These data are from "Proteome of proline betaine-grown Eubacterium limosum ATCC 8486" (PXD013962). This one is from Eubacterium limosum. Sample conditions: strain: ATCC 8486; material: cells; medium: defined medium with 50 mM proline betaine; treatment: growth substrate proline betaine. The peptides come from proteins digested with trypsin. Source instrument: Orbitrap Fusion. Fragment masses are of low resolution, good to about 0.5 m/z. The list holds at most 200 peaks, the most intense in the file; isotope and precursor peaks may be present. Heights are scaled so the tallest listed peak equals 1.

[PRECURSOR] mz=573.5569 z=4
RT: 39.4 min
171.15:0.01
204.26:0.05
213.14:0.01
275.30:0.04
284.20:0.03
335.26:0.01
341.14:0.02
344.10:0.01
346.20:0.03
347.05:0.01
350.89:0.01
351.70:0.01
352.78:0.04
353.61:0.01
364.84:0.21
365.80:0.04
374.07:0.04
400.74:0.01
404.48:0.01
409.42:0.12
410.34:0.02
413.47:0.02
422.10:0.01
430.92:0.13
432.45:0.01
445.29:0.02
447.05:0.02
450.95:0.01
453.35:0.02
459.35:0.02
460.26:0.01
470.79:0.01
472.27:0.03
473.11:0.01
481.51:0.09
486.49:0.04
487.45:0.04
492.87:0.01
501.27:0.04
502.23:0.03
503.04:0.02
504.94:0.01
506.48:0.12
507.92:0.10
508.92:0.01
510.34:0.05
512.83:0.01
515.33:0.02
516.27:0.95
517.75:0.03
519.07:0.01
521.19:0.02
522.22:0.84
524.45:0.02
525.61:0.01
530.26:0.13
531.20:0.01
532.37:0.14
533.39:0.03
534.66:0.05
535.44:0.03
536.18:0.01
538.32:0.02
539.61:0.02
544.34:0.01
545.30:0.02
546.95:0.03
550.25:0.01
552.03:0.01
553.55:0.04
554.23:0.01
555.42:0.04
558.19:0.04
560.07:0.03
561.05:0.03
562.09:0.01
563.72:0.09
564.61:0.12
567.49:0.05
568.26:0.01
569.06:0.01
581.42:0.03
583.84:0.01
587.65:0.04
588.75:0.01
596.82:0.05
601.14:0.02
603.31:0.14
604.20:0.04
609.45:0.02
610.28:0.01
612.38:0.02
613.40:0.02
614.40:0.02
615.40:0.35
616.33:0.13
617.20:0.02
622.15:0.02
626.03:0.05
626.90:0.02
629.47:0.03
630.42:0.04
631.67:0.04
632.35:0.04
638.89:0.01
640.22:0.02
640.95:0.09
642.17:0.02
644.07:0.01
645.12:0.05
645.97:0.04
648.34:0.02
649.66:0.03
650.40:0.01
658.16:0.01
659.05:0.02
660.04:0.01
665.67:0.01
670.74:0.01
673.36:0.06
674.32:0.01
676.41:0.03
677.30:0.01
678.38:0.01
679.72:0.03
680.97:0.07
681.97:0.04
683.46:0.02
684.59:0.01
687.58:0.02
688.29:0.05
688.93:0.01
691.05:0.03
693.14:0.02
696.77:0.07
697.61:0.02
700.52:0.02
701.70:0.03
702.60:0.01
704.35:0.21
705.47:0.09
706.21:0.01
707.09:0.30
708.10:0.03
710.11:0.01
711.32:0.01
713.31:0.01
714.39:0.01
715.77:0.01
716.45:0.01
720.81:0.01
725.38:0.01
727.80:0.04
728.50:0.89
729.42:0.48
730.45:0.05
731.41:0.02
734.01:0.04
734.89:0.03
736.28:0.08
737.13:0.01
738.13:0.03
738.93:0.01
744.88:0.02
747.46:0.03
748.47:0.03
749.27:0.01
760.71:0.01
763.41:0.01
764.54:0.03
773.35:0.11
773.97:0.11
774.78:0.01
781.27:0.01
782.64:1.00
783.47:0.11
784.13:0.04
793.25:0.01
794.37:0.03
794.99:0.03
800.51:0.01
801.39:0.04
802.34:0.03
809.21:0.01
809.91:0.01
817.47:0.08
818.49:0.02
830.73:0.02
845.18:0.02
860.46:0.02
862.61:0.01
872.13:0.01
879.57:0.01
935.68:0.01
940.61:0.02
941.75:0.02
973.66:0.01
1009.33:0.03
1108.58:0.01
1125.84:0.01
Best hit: VPAYLAIPDAGGYSVLTAWAAGK
Posterior probability: 0.99
PTMs: none
Calculated monoisotopic mass: 2290.1998 Da
Measured neutral mass: 2290.198 Da
Order not shown by the fragments: V1-A6, P8-D9, Y13-V15, A20-K23
Peak identities: 346.20 [y4], 364.84 [b7 2+], 409.42 [y8 2+], 506.48 [b10 2+], 532.37 [y5], 533.39 [y5 isotope], 563.72 [b12 2+], 603.31 [y6], 604.20 [y6 isotope], 615.40 [b6], 616.33 [b6 isotope], 640.95 [y13 2+], 676.41 [y14 2+], 704.35 [y7], 705.47 [y7 isotope], 728.50 [b7], 729.42 [b7 isotope], 782.64 [y16 2+], 817.47 [y8], 818.49 [y8 isotope], 940.61 [b9]